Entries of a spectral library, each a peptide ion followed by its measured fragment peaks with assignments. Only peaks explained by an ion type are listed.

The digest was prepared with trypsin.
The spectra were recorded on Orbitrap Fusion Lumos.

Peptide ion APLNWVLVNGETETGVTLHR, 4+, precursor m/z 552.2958
159.092, 20 "Imm-W";
172.072, 10 "int. NG";
175.119, 27 "y1";
183.149, 12 "int. PL-CO";
185.165, 21 "int. VL-CO";
203.102, 7 "int. ET-CO";
211.144, 12 "int. PL";
213.087, 6 "int. ET-H2O";
213.160, 13 "int. VL";
214.118, 7 "int. VN";
231.098, 12 "int. ET";
301.114, 15 "int. NGE";
312.178, 24 "y2";
325.187, 18 "int. PLN";
392.226, 12 "y7++";
396.224, 12 "b4";
402.161, 6 "int. NGET";
425.263, 19 "y3";
447.744, 9 "y8-H2O++";
507.271, 28 "y9++";
511.267, 13 "int. PLNW";
526.310, 69 "y4";
554.309, 14 "a5";
562.790, 9 "y10-H2O++";
565.276, 10 "b5-NH3";
582.302, 37 "b5";
600.305, 35 "y11++";
610.334, 16 "int. PLNWV";
625.380, 12 "y5";
648.323, 9 "y12-H2O++";
648.816, 29 "y12-NH3++";
653.379, 12 "a6";
657.326, 54 "y12++";
664.345, 26 "b6-NH3";
681.372, 73 "b6";
682.400, 72 "y6";
697.853, 7 "y13-H2O++";
698.346, 14 "y13-NH3++";
706.861, 12 "y13++";
723.422, 11 "int. PLNWVL";
754.890, 11 "y14-NH3++";
763.407, 11 "y14++";
766.463, 10 "a7";
783.448, 100 "y7";
794.457, 68 "b7";
893.524, 13 "b8";
912.490, 44 "y8";
1013.539, 57 "y9"
Probability correct: 99%